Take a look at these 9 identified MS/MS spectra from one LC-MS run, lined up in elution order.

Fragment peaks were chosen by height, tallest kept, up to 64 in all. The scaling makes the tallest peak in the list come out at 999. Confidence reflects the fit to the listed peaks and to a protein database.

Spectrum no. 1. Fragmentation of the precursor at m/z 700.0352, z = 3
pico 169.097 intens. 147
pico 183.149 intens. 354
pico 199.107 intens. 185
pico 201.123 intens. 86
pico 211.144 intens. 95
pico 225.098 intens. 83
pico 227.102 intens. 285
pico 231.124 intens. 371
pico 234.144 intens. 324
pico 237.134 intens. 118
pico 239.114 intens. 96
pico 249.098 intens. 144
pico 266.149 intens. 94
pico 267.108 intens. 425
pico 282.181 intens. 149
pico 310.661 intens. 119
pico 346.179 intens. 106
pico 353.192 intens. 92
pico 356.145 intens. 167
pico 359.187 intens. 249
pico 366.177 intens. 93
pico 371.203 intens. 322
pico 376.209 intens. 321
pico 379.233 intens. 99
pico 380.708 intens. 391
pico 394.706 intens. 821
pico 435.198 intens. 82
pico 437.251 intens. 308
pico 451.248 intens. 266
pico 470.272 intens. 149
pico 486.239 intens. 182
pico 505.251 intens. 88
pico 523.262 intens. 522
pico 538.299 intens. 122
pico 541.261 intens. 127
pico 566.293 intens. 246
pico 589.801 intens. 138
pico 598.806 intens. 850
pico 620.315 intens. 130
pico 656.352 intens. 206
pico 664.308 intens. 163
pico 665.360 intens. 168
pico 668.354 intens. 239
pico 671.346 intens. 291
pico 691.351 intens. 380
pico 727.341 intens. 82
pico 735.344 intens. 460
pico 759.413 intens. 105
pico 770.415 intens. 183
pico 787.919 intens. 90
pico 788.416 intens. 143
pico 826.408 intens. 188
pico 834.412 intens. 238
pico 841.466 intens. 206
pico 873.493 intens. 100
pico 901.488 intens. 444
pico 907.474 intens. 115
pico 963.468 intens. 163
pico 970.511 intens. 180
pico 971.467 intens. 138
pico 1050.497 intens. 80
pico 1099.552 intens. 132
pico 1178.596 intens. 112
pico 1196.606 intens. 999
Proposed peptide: GAKHEPAPIPEEGKWVHSK as its M+1 isotope (confidence 0.99)
Modified residues: none
Theoretical neutral mass: 2096.0803 Da
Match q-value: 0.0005
Fragment annotation:
y2 234.144
y3 371.203
y4 470.272
y5 656.352
y7 841.466
y8 970.511
y9 1099.552
y10 1196.606
y10++ 598.806
y14++ 787.919
b5 523.262
b6 620.315
b6++ 310.661
b7 691.351
b7++ 346.179
b8++ 394.706
b9 901.488
b9++ 451.248
y3-H2O 353.192
y10-H2O 1178.596
y10-H2O++ 589.801
b4-H2O 376.209
b5-H2O 505.251
a9 873.493
int. PA 169.097
int. PI-CO 183.149
int. EP-CO 199.107
int. PI 211.144
int. HS 225.098
int. EP 227.102
int. VH 237.134
int. HE-CO 239.114
int. HE-H2O 249.098
int. PAP 266.149
int. HE 267.108
int. API 282.181
int. PEE 356.145
int. PAPI 379.233
int. HEPA 435.198
int. PEEGK 541.261
int. PEEGKW 727.341
y14++ M+1 788.416

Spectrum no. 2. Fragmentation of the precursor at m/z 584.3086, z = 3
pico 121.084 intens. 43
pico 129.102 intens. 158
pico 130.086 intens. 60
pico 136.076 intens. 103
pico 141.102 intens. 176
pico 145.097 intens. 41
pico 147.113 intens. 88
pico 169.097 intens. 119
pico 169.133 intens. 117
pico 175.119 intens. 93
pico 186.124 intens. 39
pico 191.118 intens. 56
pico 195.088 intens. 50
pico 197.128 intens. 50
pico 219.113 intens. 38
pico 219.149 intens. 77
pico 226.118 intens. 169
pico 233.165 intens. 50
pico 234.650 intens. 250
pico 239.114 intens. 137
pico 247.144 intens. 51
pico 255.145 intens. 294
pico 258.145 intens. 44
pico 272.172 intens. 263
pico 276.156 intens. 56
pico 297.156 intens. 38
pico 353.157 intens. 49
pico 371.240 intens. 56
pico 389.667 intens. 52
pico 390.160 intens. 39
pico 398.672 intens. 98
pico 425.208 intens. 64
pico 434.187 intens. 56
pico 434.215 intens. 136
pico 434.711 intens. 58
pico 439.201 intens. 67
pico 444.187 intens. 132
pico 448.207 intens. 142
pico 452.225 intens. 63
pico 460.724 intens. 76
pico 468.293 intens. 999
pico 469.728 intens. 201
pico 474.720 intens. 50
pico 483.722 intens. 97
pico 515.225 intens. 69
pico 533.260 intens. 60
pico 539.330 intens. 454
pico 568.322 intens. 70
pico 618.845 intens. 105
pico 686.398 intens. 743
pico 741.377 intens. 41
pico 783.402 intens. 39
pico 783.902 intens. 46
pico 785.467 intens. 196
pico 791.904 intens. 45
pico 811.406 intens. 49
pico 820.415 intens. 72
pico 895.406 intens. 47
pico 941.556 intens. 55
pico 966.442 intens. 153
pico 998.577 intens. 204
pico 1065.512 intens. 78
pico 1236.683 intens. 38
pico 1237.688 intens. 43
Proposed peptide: APQW(diox)THGGVVFAPVPR (confidence 0.90)
Modified residues: dioxidation on W4
Theoretical neutral mass: 1749.8951 Da
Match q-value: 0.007
Fragment annotation:
y1 175.119
y2 272.172
y3 371.240
y3++ 186.124
y4 468.293
y4++ 234.650
y5 539.330
y6 686.398
y7 785.467
y9 941.556
y10 998.577
y11++ 568.322
y12 1236.683
y12++ 618.845
y14++ 791.904
b2 169.097
b3 297.156
b4 515.225
b8++ 434.187
b9 966.442
b9++ 483.722
b10 1065.512
b10++ 533.260
y2-NH3 255.145
y14-NH3++ 783.402
b9-H2O++ 474.720
a2 141.102
int. PV-CO 169.133
int. FA-CO 191.118
int. HG 195.088
int. PV 197.128
int. FA 219.113
int. VF-CO 219.149
int. PQ 226.118
int. TH 239.114
int. VF 247.144
int. THGG 353.157
int. PQW(diox) 444.187
y14-NH3++ M+1 783.902
y12 M+1 1237.688

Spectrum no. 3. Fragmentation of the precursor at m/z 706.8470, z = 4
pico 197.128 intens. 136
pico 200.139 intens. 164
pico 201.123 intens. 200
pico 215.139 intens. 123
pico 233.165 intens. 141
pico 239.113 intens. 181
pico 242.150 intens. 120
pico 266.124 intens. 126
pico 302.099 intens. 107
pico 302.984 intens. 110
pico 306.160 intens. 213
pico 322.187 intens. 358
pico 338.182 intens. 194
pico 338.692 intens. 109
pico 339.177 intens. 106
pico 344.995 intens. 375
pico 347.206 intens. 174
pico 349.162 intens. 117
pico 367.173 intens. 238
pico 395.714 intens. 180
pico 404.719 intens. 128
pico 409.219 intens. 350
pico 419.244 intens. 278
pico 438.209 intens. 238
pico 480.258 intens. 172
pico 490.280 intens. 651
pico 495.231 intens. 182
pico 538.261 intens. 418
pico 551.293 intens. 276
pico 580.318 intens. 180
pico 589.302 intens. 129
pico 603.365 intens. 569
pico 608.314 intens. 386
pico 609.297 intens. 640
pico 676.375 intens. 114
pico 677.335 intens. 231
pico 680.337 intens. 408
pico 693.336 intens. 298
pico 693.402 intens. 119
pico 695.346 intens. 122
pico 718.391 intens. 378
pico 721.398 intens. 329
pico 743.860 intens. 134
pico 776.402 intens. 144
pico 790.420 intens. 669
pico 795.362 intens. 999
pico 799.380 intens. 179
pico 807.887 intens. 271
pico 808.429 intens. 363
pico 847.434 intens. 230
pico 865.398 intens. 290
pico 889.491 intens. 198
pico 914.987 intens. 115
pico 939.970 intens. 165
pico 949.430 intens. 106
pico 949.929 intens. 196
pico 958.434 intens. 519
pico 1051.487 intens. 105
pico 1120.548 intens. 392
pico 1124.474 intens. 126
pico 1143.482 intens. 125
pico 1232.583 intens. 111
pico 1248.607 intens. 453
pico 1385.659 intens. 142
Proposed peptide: IGATHAGISVGEDGATHQC(cam)LEDIALMR as its M+2 isotope (confidence 0.99)
Modified residues: carbamidomethylation on C19
Theoretical neutral mass: 2821.3487 Da
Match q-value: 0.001
Fragment annotation:
y2 306.160
y3 419.244
y4 490.280
y5 603.365
y6 718.391
y7 847.434
y9 1120.548
y10 1248.607
y11 1385.659
y11++ 693.336
y12++ 743.860
y14++ 807.887
y15++ 865.398
y17++ 958.434
y19++ 1051.487
b3 242.150
b5 480.258
b6 551.293
b7 608.314
b8 721.398
b9 808.429
b9++ 404.719
y14-NH3++ 799.380
y17-H2O++ 949.430
y17-NH3++ 949.929
b9-H2O 790.420
b9-H2O++ 395.714
b10-H2O 889.491
a7 580.318
a8 693.402
int. IS 201.123
int. TH 239.113
int. HQ 266.124
int. GED 302.099
int. THQ-H2O 349.162
int. THQ 367.173
int. ATHQ 438.209

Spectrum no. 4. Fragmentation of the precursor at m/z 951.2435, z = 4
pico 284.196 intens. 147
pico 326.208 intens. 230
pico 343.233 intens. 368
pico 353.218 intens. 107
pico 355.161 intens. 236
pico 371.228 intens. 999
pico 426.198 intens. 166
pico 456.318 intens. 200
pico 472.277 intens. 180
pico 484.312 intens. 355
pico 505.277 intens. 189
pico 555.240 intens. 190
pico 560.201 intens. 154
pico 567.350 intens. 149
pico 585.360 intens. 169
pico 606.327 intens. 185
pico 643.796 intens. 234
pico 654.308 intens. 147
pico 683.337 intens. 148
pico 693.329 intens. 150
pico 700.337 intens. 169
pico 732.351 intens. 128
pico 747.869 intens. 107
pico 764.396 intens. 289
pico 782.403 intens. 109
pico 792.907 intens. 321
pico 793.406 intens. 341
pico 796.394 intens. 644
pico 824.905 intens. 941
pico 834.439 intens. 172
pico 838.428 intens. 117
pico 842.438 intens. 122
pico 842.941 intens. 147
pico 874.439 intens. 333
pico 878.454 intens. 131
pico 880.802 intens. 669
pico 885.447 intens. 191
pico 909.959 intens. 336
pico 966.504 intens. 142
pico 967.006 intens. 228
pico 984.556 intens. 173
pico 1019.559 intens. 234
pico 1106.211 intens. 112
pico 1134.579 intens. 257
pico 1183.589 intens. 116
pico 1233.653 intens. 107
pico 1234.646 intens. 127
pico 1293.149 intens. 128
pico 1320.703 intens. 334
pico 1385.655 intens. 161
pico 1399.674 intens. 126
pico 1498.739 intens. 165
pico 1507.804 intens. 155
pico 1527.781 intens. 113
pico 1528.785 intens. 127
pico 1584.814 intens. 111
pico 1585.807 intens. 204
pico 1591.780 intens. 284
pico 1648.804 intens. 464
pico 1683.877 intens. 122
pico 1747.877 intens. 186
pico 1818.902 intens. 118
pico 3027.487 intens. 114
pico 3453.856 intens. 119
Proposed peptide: SGIILTSSAQEKPQEAEVIAVGPGGM(ox)VDGKEVTMQVK as its M+2 isotope (confidence 0.90)
Modified residues: oxidation on M26
Theoretical neutral mass: 3798.9383 Da
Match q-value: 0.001
Fragment annotation:
y4 505.277
y5 606.327
y7 834.439
y9 1019.559
y10 1134.579
y11 1233.653
y14++ 747.869
y15 1591.780
y15++ 796.394
y16 1648.804
y16++ 824.905
y17 1747.877
y17++ 874.439
y18 1818.902
y18++ 909.959
y19++ 966.504
y25++ 1293.149
y32+++ 1106.211
b4 371.228
b5 484.312
b6 585.360
b17++ 885.447
y15-CH4SO 1527.781
y15-CH4SO++ 764.396
y16-CH4SO++ 792.907
y17-CH4SO 1683.877
y17-CH4SO++ 842.438
b4-H2O 353.218
b6-H2O 567.350
a4 343.233
a5 456.318
int. GII 284.196
int. PQE 355.161
int. PQEA 426.198
int. PQEAE 555.240
int. PQEAEV 654.308
y16-CH4SO++ M+1 793.406
y17-CH4SO++ M+1 842.941
y19++ M+1 967.006
y11 M+1 1234.646
y15-CH4SO M+1 1528.785

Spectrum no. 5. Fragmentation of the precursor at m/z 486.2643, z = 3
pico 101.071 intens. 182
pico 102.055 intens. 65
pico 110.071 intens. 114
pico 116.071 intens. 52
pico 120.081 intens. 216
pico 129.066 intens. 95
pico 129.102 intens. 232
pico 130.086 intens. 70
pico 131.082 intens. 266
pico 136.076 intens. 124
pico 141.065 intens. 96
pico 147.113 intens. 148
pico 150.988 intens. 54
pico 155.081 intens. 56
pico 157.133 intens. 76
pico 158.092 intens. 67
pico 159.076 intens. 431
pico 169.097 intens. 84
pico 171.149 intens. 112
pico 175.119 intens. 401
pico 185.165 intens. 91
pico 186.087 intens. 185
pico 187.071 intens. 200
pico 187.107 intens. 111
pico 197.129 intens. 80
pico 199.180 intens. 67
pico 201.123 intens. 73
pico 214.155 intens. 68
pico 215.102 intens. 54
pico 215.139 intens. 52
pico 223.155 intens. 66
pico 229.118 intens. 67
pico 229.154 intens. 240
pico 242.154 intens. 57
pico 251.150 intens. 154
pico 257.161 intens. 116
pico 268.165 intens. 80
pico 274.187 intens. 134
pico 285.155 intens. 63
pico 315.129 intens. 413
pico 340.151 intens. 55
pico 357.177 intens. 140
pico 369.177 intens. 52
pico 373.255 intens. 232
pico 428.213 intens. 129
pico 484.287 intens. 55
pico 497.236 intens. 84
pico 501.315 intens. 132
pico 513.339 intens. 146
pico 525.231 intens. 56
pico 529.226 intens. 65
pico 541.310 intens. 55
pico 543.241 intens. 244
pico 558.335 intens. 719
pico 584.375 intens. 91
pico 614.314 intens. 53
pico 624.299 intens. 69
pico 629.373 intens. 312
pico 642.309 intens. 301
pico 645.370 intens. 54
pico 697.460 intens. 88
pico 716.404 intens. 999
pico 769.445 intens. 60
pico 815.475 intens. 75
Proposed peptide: N(deam)AQIDVVSAGQVVR (confidence 0.90) or NAQ(deam)IDVVSAGQVVR (confidence 0.05)
Modified residues: deamidation on N1
Theoretical neutral mass: 1455.7682 Da
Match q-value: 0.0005
Fragment annotation (best match):
y1 175.119
y2 274.187
y3 373.255
y4 501.315
y5 558.335
y6 629.373
y7 716.404
y8 815.475
b2 187.071
b3 315.129
b4 428.213
b5 543.241
b6 642.309
y1-NH3 158.092
y2-NH3 257.161
y4-NH3 484.287
y5-NH3 541.310
b5-H2O 525.231
b6-H2O 624.299
a2 159.076
a6 614.314
int. AG 129.066
int. VS-H2O 169.097
int. GQ 186.087
int. VS 187.107
int. ID-CO 201.123
int. DV 215.102
int. ID 229.118
int. GQV 285.155
int. QID 357.177
Q immonium 101.071

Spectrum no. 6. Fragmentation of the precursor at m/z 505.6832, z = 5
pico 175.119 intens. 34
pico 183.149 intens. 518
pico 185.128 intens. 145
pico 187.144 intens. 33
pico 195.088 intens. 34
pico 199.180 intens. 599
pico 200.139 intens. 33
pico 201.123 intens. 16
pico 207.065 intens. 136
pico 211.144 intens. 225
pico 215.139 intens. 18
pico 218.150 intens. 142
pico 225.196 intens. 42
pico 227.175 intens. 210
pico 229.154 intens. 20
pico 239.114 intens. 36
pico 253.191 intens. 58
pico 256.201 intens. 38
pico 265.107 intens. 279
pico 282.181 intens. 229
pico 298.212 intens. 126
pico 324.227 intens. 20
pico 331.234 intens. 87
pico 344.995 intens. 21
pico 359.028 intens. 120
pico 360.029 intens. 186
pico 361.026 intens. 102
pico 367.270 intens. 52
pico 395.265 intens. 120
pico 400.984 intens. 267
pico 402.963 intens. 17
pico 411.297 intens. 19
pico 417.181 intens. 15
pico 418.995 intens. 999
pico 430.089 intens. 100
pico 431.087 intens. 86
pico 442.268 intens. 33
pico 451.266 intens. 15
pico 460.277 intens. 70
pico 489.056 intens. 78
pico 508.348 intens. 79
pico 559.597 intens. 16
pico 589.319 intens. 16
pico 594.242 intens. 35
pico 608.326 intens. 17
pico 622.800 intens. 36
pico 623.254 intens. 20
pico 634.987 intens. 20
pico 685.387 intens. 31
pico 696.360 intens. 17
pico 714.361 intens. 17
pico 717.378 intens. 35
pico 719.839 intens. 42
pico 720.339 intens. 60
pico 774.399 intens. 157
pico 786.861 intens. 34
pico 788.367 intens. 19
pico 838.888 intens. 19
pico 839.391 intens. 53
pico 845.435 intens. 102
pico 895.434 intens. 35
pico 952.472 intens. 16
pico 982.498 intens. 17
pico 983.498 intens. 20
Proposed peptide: LIPIAILLTHGHFDHAGGAEELAK as its M+1 isotope (confidence 0.99)
Modified residues: none
Theoretical neutral mass: 2522.3645 Da
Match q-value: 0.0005
Fragment annotation:
y2 218.150
y3 331.234
y4 460.277
y5 589.319
y7 717.378
y8 774.399
y9 845.435
y10 982.498
y12++ 622.800
y14++ 719.839
y15++ 788.367
y16++ 838.888
y16+++ 559.597
y17++ 895.434
y18+++ 634.987
y20+++ 696.360
b2 227.175
b3 324.227
b5 508.348
y2-H2O 200.139
y2-NH3 201.123
y4-H2O 442.268
a2 199.180
int. PIA 282.181
int. IAI 298.212
int. IPIA 395.265
int. IAIL 411.297
y14++ M+1 720.339
y16++ M+1 839.391
y10 M+1 983.498

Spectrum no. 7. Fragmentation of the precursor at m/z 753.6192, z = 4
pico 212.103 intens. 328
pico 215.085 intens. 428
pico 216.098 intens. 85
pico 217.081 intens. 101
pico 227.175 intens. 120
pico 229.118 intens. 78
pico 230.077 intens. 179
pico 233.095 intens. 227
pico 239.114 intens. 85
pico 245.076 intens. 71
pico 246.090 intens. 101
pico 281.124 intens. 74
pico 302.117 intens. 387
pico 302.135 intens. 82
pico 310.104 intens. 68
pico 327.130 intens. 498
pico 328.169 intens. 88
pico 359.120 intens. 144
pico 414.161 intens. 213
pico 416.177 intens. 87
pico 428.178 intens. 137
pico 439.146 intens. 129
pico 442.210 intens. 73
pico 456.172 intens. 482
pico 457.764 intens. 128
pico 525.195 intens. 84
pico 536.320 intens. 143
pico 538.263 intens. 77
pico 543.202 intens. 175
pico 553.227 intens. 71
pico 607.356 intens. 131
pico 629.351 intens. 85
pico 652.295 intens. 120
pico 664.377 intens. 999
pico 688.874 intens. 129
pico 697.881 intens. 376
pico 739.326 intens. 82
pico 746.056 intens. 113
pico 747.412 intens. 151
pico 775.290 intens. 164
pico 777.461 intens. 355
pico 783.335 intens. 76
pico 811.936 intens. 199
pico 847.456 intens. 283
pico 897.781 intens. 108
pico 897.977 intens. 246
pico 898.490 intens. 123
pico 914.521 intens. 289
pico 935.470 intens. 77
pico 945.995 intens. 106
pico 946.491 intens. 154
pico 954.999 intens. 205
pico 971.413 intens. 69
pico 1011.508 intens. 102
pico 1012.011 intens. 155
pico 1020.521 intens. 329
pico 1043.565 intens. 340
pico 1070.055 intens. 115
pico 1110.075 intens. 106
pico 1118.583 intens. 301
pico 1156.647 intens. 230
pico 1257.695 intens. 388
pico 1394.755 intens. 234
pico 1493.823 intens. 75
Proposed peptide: MTSPNDEPVMNTAEVHTIEHLGATFLR as its M+1 isotope (confidence 0.99)
Modified residues: none
Theoretical neutral mass: 3009.4324 Da
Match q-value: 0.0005
Fragment annotation:
y4 536.320
y5 607.356
y6 664.377
y7 777.461
y8 914.521
y8++ 457.764
y9 1043.565
y10 1156.647
y11 1257.695
y11++ 629.351
y12 1394.755
y12++ 697.881
y13 1493.823
y13++ 747.412
y14++ 811.936
y15++ 847.456
y16++ 897.977
y17++ 954.999
y18++ 1020.521
y19++ 1070.055
y20++ 1118.583
y20+++ 746.056
y24+++ 897.781
b2 233.095
b7 775.290
b9 971.413
y12-H2O++ 688.874
y17-H2O++ 945.995
y17-NH3++ 946.491
y18-H2O++ 1011.508
y18-NH3++ 1012.011
y20-NH3++ 1110.075
b2-H2O 215.085
b3-H2O 302.117
int. PN 212.103
int. NT 216.098
int. DE-CO 217.081
int. EV 229.118
int. ND 230.077
int. HT 239.114
int. DE 245.076
int. MN 246.090
int. TAE 302.135
int. PND 327.130
int. PVM 328.169
int. NDE 359.120
int. SPND 414.161
int. NTAE 416.177
int. PVMN 442.210
int. PNDE 456.172
int. PNDEP 553.227
int. PNDEPV 652.295

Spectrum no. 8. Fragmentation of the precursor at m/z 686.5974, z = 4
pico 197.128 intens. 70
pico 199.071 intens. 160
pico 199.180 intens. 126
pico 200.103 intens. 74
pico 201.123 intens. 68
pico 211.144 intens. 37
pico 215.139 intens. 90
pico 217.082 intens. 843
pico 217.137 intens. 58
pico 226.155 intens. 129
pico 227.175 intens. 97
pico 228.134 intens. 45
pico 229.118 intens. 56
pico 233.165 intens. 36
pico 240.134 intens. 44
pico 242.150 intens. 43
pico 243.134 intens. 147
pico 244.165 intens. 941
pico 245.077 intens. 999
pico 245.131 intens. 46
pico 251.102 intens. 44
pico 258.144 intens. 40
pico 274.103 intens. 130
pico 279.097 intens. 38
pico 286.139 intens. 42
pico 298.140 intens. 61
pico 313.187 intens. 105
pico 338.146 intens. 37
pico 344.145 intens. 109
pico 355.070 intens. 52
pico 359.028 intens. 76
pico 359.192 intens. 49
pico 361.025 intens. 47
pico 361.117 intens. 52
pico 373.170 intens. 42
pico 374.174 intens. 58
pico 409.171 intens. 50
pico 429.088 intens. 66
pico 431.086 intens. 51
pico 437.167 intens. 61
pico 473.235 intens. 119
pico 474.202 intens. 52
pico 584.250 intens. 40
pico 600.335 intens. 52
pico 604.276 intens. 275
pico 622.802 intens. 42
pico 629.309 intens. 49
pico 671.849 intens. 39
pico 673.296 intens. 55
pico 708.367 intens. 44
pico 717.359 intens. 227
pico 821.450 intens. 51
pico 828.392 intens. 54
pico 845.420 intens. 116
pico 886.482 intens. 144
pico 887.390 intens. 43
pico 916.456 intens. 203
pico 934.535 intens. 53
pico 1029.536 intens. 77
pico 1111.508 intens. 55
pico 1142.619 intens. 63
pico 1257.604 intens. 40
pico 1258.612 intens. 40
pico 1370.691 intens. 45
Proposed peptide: DEVSADYIAHEKEILLAQIMNDPK as its M+1 isotope (confidence 0.99)
Modified residues: none
Theoretical neutral mass: 2741.3582 Da
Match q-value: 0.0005
Fragment annotation:
y2 244.165
y3 359.192
y4 473.235
y5 604.276
y6 717.359
y7 845.420
y8 916.456
y9 1029.536
y10 1142.619
y14++ 821.450
b2 245.077
b3 344.145
y2-H2O 226.155
y7-NH3 828.392
a2 217.082
int. IL-CO 199.180
int. AQ 200.103
int. EV-CO 201.123
int. EI-CO 215.139
int. IM-CO 217.137
int. IL 227.175
int. EV 229.118
int. EK-H2O 240.134
int. QI 242.150
int. EI 243.134
int. IM 245.131
int. DY-CO 251.102
int. EK 258.144
int. SAD 274.103
int. DY 279.097
int. LAQ 313.187
int. AHE 338.146
int. MND 361.117
int. VSAD 373.170
int. SADY 437.167
int. IMND 474.202

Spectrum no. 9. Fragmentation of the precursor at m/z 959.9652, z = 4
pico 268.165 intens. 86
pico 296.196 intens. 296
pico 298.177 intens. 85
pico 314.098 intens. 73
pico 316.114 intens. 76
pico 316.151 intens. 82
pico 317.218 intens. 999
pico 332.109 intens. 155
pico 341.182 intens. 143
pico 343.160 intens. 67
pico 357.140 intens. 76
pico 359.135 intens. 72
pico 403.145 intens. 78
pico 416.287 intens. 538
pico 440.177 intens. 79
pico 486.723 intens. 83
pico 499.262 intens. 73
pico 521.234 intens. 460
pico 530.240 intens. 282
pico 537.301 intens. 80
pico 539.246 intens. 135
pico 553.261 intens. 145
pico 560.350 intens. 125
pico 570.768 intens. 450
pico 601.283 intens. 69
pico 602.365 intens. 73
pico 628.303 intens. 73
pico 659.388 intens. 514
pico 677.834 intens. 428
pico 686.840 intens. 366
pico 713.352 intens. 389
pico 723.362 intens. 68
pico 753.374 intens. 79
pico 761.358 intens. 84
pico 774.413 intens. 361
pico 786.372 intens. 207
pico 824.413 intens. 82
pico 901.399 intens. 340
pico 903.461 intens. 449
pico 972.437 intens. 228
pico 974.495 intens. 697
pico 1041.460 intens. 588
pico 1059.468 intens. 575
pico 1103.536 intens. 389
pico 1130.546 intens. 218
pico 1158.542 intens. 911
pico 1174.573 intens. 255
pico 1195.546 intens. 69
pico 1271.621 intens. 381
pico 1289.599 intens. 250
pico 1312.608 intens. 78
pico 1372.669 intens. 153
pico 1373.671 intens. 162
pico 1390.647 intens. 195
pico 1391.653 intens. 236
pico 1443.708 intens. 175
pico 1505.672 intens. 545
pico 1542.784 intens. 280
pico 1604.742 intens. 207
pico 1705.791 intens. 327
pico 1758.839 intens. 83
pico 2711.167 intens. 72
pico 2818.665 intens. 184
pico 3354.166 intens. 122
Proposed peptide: VRNEASEDASVITAVSEGTTLTVDTDAEAEDGWVAVK as its M+1 isotope (confidence 0.99)
Modified residues: none
Theoretical neutral mass: 3834.8283 Da
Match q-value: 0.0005
Fragment annotation:
y3 317.218
y4 416.287
y5 602.365
y6 659.388
y7 774.413
y8 903.461
y9 974.495
y10 1103.536
y11 1174.573
y12 1289.599
y13 1390.647
y14 1505.672
y15 1604.742
y16 1705.791
b4 499.262
b7 786.372
b8 901.399
b9 972.437
b9++ 486.723
b10 1059.468
b10++ 530.240
b11 1158.542
b12 1271.621
b13 1372.669
b13++ 686.840
b14 1443.708
b15 1542.784
b17 1758.839
b10-H2O 1041.460
b10-H2O++ 521.234
b11-H2O++ 570.768
b13-H2O++ 677.834
b14-H2O++ 713.352
a11 1130.546
int. SED-H2O 314.098
int. EDA 316.114
int. VSE 316.151
int. SED 332.109
int. DGW 359.135
int. ASED 403.145
b13 M+1 1373.671
y13 M+1 1391.653

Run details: Organism(s): Roseburia intestinalis L1-82. Experimental condition: strain: L1-82; genome: PRJNA30005; medium: YCFA with 0.5% acetylated galactoglucomannan; time: mid-exponential phase. Enzymatic digestion was performed using trypsin. Which instrument and fragmentation? Q Exactive and HCD.